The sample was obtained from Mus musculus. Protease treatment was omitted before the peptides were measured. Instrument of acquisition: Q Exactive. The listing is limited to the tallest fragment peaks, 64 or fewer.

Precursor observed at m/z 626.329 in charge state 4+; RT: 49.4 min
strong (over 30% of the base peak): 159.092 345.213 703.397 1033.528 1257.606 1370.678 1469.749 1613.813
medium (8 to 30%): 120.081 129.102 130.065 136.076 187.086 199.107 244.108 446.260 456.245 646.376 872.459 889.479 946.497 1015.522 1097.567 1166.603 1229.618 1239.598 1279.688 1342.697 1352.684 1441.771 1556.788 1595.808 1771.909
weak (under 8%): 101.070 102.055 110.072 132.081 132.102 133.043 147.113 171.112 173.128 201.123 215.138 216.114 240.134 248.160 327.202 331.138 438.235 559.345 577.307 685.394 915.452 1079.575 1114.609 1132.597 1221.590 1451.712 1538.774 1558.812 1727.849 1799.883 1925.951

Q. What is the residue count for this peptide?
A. It contains 23 residues.

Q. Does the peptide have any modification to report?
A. Yes, as follows: carbamidomethylation on C11.

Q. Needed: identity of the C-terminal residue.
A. It is lysine (K).

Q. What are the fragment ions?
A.
- y1, 147.113
- y2, 248.160
- y3, 345.213
- y4, 446.260
- y5, 559.345
- y6, 646.376
- y7, 703.397
- y8, 889.479
- y9, 946.497
- y10, 1033.528
- y11, 1132.597
- b2, 199.107
- b3, 327.202
- b4, 456.245
- b11, 1257.606
- b14, 1556.788
- b15, 1613.813
- b16, 1799.883
- y1-H2O, 129.102
- y10-H2O, 1015.522
- b4-H2O, 438.235
- b10-H2O, 1079.575
- b11-H2O, 1239.598
- b12-H2O, 1352.684
- b14-H2O, 1538.774
- b15-H2O, 1595.808
- b18-H2O, 1925.951
- a2, 171.112
- a11, 1229.618
- a16, 1771.909
- internal SI-CO, 173.128
- internal SI, 201.123
- internal IT, 215.138
- internal GW-CO, 216.114
- internal GW, 244.108
- internal SGW, 331.138
- imm E, 102.055
- imm C(cam), 133.043
- imm W, 159.092

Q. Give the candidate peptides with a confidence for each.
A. PTKEPKLDSTC(+57.02)LVSGWGSITPTK
Confidence: fairly high

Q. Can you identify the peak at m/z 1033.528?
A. m/z 1033.528 is labelled y10, which refers to the last 10 residues (SGWGSITPTK), charge 1+.

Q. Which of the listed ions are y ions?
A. y1, y2, y3, y4, y5, y6, y7, y8, y9, y10 and y11.

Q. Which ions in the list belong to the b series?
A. b2, b3, b4, b11, b14, b15 and b16.

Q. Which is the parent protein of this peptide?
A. Kallikrein 1-related peptidase b16 (Klk1b16, P04071), residues 142 to 164.